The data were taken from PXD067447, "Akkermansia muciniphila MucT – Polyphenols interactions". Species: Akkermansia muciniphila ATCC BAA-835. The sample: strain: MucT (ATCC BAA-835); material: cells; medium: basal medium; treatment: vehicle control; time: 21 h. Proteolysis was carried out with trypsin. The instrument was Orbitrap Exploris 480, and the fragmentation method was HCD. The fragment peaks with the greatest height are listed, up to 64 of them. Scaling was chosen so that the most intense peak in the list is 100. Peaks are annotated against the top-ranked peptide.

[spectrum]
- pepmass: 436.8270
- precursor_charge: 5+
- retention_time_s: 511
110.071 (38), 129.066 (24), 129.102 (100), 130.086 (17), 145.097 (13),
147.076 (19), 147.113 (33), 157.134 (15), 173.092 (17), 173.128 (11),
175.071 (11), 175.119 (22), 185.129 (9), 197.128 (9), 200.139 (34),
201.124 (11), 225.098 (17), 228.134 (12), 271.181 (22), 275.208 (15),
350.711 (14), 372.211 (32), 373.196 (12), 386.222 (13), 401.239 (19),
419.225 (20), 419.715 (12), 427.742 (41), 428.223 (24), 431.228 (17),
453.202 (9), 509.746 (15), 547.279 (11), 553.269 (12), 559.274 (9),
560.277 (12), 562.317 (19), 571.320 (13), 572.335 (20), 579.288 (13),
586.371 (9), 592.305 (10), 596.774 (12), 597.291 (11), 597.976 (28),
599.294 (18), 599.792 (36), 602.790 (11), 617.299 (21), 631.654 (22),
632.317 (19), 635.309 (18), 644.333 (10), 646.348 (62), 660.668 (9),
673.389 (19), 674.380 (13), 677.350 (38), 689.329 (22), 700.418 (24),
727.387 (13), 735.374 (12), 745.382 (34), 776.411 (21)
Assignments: y1 +K 147.113, y2 +K 275.208, y5 +SAE 562.317, y6 +D 677.350, y7 +V 776.411, y13 2+ 727.387, y17 3+ 597.976, y18 3+ +T 631.654, y19 3+ +S 660.668, b2 +IS 201.124, b12 2+ 596.774, y1-H2O 129.102, y1-NH3 130.086, a2 173.128, int HHR 431.228, imm H 110.071
Proposed peptide: ISSTGSGHHRGDLVVDSAEKK
How sure: 0.99
Also possible: none
Chemical formula: C90H150N30O33; Monoisotopic mass: 2179.0982 Da; Error: +0.2 ppm; Matched intensity: 32%; Backbone bonds with an ion: 10 of 20; Species: Akkermansia muciniphila